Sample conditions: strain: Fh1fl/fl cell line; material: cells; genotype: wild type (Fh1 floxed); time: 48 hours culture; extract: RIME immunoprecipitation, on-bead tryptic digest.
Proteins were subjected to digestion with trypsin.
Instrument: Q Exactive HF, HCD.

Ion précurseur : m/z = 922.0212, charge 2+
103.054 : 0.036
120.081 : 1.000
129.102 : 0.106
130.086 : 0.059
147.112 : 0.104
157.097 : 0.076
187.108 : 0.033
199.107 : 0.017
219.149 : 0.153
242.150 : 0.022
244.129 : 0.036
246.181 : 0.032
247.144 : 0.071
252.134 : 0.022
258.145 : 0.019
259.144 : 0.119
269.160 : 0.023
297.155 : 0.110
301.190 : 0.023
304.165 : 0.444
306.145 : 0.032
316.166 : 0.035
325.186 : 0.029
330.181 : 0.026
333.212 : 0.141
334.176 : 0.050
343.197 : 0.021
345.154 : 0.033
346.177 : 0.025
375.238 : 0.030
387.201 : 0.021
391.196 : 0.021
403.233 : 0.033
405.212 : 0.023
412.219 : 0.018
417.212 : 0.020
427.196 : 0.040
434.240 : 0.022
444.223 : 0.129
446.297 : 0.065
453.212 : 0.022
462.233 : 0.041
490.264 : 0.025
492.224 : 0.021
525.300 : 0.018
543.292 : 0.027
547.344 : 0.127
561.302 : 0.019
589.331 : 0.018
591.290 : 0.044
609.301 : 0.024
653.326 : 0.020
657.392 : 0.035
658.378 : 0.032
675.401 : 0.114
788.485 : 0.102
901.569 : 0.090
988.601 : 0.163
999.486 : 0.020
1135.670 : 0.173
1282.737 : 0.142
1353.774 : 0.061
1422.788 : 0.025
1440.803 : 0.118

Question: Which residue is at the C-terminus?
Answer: That is lysine (K).

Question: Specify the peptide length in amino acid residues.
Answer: It has 17 residues.

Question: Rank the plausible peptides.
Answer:
* GVFVSAFFSLLQTLSVK: very high, 99%

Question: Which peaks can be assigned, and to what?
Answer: y1 = 147.112, y2 = 246.181, y3 = 333.212, y4 = 446.297, y5 = 547.344, y6 = 675.401, y7 = 788.485, y8 = 901.569, y9 = 988.601, y10 = 1135.670, y11 = 1282.737, y12 = 1353.774, y13 = 1440.803, b2 = 157.097, b3 = 304.165, b4 = 403.233, b5 = 490.264, b6 = 561.302, y1-17 = 130.086, y6-18 = 657.392, y6-17 = 658.378, y13-18 = 1422.788, b6-18 = 543.292, a2 = 129.102, a4 = 375.238, int(VS) = 187.108, int(VF-28) = 219.149, int(LQ) = 242.150, int(VF) = 247.144, int(VSA) = 258.145, int(SAF) = 306.145, int(FVS-18) = 316.166, int(LQT-18) = 325.186, int(FVS) = 334.176, int(LQT) = 343.197, int(FVSA) = 405.212, int(SAFF) = 453.212, immonium F = 120.081